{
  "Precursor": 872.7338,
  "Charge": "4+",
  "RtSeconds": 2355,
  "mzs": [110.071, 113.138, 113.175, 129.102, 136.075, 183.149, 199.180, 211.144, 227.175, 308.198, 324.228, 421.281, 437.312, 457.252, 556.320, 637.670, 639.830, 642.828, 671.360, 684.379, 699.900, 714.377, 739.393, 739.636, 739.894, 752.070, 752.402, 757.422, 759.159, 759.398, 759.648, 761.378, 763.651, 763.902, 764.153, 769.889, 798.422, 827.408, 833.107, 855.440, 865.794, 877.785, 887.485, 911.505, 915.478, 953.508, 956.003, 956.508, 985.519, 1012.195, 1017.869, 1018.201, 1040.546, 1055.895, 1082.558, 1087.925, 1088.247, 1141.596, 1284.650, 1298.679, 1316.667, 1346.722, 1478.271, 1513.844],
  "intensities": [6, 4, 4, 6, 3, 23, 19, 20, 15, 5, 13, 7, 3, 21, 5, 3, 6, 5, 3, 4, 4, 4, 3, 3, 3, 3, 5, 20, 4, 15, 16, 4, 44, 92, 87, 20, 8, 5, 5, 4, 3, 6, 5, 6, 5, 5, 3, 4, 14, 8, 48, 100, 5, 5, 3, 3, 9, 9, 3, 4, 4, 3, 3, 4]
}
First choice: ILPLPPILPTRPILQGDDPYHTELNQVPANR
Assignment confidence: 99%
Formula: C159H255N43O45
Monoisotopic mass: 3486.8987 Da
Mass error: +2.1 ppm
Intensity explained: 43%
Backbone bonds with an ion: 16 of 30
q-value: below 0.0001
Source protein: Glycosyl transferase family 51 (Amuc_2122, B2UPQ3)
Position in protein: 750-780
Neutral mass: 3486.906 Da
Residues whose order the peaks leave open: P6-I7, P9-D17, P19-Y20, P28-R31
What each peak is:
| m/z | ion |
|---|---|
| 457.252 | y4 |
| 556.320 | y5 |
| 684.379 | y6 |
| 798.422 | y7 |
| 911.505 | y8 |
| 1040.546 | y9 |
| 1141.596 | y10 |
| 639.830 | y11²⁺ |
| 769.889 | y13²⁺ |
| 827.408 | y14²⁺ |
| 877.785 | y23³⁺ |
| 915.478 | y24³⁺ |
| 985.519 | y26³⁺ |
| 1017.869 | y27³⁺ |
| 1087.925 | y29³⁺ |
| 227.175 | b2 |
| 324.228 | b3 |
| 437.312 | b4 |
| 761.378 | y13-NH3²⁺ |
| 199.180 | a2 |
| 308.198 | PLP internal |
| 421.281 | LPLP internal |
| 110.071 | imm H |
| 136.075 | imm Y |
| 1018.201 | y27³⁺+i |

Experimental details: Taxon: Akkermansia muciniphila ATCC BAA-835. The sample: strain: MucT (ATCC BAA-835); material: cells; medium: basal medium; treatment: vehicle control; time: 21 h. Enzyme: trypsin. MS/MS on Orbitrap Exploris 480, fragmentation by HCD.